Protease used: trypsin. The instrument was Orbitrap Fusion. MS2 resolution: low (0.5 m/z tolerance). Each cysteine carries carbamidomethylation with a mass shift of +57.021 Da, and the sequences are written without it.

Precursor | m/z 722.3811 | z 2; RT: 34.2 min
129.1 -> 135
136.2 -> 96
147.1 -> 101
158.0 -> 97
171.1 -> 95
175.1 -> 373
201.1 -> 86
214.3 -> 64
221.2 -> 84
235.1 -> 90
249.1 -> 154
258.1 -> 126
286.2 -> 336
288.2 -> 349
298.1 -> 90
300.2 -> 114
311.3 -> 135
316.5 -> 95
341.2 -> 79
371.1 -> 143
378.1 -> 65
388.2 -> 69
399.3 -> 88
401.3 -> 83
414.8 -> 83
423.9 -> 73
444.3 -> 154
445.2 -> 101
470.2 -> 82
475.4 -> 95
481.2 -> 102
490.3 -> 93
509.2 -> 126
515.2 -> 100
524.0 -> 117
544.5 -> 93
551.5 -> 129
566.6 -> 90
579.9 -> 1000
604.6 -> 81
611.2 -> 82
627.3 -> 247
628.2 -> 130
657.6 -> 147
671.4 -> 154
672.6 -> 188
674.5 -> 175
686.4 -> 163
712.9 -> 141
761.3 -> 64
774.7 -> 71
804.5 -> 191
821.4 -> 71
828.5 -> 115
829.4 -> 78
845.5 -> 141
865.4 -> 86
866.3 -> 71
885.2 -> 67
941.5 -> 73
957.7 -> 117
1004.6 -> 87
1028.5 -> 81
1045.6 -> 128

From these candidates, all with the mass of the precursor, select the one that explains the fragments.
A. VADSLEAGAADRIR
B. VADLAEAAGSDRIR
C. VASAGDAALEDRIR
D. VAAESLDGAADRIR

B fits best.

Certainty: 99%
Identified fragments:
175.1	y1
288.2	y2
444.3	y3
388.2	y7 2+
845.5	y8
1045.6	y10
579.9	y11 2+
171.1	b2
286.2	b3
399.3	b4
470.2	b5
828.5	y8-NH3
258.1	a3
829.4	y8-NH3 13C